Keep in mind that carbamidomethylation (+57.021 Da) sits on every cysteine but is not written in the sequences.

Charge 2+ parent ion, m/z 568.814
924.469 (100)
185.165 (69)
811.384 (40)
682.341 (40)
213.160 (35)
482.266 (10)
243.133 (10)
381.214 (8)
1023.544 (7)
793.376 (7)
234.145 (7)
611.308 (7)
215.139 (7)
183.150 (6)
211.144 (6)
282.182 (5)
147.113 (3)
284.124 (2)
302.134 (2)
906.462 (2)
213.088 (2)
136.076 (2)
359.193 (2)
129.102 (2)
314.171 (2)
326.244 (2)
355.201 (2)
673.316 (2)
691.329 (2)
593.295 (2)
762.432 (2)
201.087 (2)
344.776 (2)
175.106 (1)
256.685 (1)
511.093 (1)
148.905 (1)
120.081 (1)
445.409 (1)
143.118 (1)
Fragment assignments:
y1 +K	147.113
y2 +S	234.145
y3 +F	381.214
y4 +T	482.266
y5 +E	611.308
y6 +A	682.341
y7 +E	811.384
y8 +L	924.469
y9 +V	1023.544
b2 +LV	213.160
b3 +L	326.244
y1-H2O	129.102
y5-H2O	593.295
y7-H2O	793.376
y8-H2O	906.462
a2	185.165
int. EA	201.087
int. LE-CO	215.139
int. LE	243.133
int. AET-H2O	284.124
int. AET	302.134
int. LEA	314.171
Imm-F	120.081
Call: LVLEAETFSK
Estimated confidence: 99%
Chemical formula: C52H85N11O17
Matched intensity: 90%
Cleavages seen: 9 of 9
Protein's organism: Trichoplusia ni

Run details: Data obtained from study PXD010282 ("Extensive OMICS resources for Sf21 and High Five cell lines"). Organisms in this study: Spodoptera frugiperda and Trichoplusia ni. The sample: strain: High Five; material: cells; extract: tryptic peptides, high pH reversed-phase prefractionated; method: MaxQuant Andromeda peak list, HCD FTMS. The proteins underwent trypsin digestion. Fragments with a clear isotope pattern were recalculated as singly charged ions.